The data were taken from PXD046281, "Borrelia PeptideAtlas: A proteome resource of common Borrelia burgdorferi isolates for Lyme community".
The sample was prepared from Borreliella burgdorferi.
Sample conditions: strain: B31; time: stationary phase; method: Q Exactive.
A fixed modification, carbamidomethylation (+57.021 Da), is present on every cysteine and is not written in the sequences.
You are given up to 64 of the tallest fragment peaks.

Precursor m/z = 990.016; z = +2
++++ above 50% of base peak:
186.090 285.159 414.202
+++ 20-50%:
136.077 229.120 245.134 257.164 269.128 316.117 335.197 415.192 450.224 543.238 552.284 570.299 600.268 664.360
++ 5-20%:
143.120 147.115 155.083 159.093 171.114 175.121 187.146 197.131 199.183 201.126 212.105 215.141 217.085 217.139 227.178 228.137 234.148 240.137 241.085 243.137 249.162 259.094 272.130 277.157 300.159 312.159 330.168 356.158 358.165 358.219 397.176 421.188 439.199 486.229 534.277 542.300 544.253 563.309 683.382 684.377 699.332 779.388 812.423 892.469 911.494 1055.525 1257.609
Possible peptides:
1. [+42.0106]-KNHDQILYKYAIDTSK (98%)
Modifications: acetylation on the N-terminus
Elemental formula: C89H139N23O28
Matched intensity: 27%
Precursor neutral mass: 1978.017 Da
Stretches of unproven order: H3-A11
Peak annotations:
- 136.077: imm. Y
- 143.120: a1
- 147.115: y1
- 171.114: b1
- 234.148: y2
- 257.164: a2
- 285.159: b2
- 300.159: internal-AID
- 312.159: internal-IDT-H2O
- 330.168: internal-IDT
- 335.197: y3
- 450.224: y4
- 563.309: y5